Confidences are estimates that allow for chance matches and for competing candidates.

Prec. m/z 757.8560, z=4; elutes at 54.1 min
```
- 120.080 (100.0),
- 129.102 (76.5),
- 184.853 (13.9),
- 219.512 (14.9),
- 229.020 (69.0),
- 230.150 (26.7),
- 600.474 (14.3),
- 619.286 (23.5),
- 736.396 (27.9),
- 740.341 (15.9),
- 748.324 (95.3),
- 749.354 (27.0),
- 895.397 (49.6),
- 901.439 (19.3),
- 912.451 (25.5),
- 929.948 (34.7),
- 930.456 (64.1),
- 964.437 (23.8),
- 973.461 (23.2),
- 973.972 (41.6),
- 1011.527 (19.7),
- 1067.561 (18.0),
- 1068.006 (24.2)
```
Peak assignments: 912.451 is y(8); 1011.527 is y(9); 901.439 is y(17)++; 929.948 is y(18)++; 973.461 is y(19)++; 619.286 is b(6); 748.324 is b(7); 895.397 is b(8); 230.150 is int(TK); 120.080 is imm F; 930.456 is y(18)++ iso1; 973.972 is y(19)++ iso1
Putative IDs:
- KSC(+57.02)SGVEFSTSGSSNTDTGKVTGTLETKY 90%
Elemental formula: C125H202N34O51S
Bond coverage: 8 of 28
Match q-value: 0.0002
Protein match: Non-selective voltage-gated ion channel VDAC2 (VDAC2, P45880)
Organism: Homo sapiens

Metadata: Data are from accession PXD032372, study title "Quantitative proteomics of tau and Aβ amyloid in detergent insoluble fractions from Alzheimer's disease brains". Material from Homo sapiens was analysed. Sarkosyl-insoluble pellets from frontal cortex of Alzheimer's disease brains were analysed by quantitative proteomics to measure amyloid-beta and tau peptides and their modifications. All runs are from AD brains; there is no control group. The sample: material: frontal cortex; clinical group: Alzheimer's disease. For digestion, Lys-N was used. Acquisition details: instrument Orbitrap Eclipse, fragmentation HCD.